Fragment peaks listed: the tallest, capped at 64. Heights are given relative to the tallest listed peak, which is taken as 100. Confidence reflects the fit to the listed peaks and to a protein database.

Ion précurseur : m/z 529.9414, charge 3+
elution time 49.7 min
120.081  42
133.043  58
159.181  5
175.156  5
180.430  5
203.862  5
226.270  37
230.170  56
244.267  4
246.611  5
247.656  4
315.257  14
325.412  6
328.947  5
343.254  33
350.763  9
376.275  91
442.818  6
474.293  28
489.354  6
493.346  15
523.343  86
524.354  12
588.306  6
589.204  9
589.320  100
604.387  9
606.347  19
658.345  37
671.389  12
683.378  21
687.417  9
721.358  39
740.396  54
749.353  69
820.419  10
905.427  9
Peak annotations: imm. F 120.081 | imm. C(cam) 133.043 | cleaved tag 230.170 | a1 315.257 | b1 343.254 | y1 376.275 | b2 474.293 | y2 523.343 | b3 589.320 | y3 683.378 | a4 721.358 | y4 740.396 | b4 749.353
Best candidate: (+229.16)-IMDC(+57.02)VGC(+57.02)FK(+229.16) (confidence 0.99)
Elemental formula: C63[13C]8H116N14[15N]2O18S3 | Precursor mass error: -0.1 ppm | Bonds covered: 8 of 8 | Protein match: ERO1-like protein alpha (ERO1A, Q96HE7) | Protein positions: 388-396 | Measured neutral mass: 1586.802 Da | Order not shown by the fragments: none

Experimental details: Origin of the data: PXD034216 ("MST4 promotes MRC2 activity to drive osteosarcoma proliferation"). The sample originates from Homo sapiens. Recorded for this sample: strain: SaOS-2; material: osteosarcoma cells; tmt mix: MST4 overexpression and empty vector control, three replicates each. Enzymatic digestion was performed using trypsin. Measured on Orbitrap Fusion (HCD).